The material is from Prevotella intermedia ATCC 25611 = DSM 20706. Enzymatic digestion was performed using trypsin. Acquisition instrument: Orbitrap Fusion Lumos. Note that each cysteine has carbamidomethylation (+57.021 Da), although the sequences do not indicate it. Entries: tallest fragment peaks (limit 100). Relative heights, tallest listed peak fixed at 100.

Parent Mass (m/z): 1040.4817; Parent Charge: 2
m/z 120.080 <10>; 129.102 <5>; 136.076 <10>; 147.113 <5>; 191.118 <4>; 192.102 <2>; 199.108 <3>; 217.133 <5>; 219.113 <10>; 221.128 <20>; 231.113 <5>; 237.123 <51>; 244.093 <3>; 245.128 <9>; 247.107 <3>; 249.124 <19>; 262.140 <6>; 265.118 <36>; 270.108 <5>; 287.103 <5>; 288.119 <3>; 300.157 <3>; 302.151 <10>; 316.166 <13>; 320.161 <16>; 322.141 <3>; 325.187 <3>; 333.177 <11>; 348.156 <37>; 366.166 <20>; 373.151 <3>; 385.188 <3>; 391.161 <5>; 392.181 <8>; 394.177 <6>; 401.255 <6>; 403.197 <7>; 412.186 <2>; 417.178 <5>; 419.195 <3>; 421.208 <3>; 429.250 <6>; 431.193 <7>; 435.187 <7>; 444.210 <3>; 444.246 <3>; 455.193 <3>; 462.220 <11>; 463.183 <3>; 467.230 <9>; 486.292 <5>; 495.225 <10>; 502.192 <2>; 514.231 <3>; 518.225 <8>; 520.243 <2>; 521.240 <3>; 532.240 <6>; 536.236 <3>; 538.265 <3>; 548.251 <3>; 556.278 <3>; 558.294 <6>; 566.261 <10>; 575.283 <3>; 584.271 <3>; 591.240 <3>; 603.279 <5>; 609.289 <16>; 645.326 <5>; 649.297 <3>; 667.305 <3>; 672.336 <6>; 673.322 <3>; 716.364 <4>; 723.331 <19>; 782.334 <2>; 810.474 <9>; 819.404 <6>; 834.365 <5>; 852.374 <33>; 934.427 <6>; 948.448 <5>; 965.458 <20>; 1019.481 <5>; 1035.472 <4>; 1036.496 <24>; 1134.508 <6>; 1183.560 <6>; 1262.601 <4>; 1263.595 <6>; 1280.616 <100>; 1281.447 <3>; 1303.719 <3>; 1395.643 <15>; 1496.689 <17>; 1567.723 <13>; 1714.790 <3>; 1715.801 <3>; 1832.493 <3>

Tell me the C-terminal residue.
Residue: lysine (K).

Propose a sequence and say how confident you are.
TYTFATDPFAIENFEADK
Conf.: confident
Other contenders: nothing close

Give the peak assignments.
{"120.080": "immonium F", "129.102": "y1-H2O", "136.076": "immonium Y", "147.113": "y1", "191.118": "FA-CO internal", "217.133": "PF-CO internal", "219.113": "FA internal", "221.128": "TF-CO internal", "231.113": "TF-H2O internal", "237.123": "a2", "244.093": "EN internal", "245.128": "PF internal", "247.107": "b2-H2O", "249.124": "TF internal", "262.140": "y2", "265.118": "b2", "270.108": "ATD-H2O internal", "288.119": "ATD internal", "302.151": "TFA-H2O internal", "316.166": "PFA internal", "320.161": "TFA internal", "333.177": "y3", "348.156": "b3-H2O", "366.166": "b3", "373.151": "ENF-H2O internal", "391.161": "ENF internal", "394.177": "YTF-H2O internal", "412.186": "YTF internal", "421.208": "TFAT internal", "429.250": "PFAI internal", "431.193": "DPFA internal", "435.187": "FATD internal", "444.210": "y4-H2O", "462.220": "y4", "463.183": "FEAD internal", "495.225": "b4-H2O", "556.278": "a5", "558.294": "PFAIE internal", "566.261": "b5-H2O", "584.271": "b5", "609.289": "y5", "667.305": "b6-H2O", "672.336": "PFAIEN internal", "723.331": "y6", "782.334": "b7-H2O", "834.365": "y7-H2O", "852.374": "y7", "965.458": "y8", "1036.496": "y9", "1183.560": "y10", "1262.601": "y11-H2O", "1263.595": "y11-NH3", "1280.616": "y11", "1395.643": "y12", "1496.689": "y13", "1567.723": "y14", "1714.790": "y15", "1715.801": "y15 iso1"}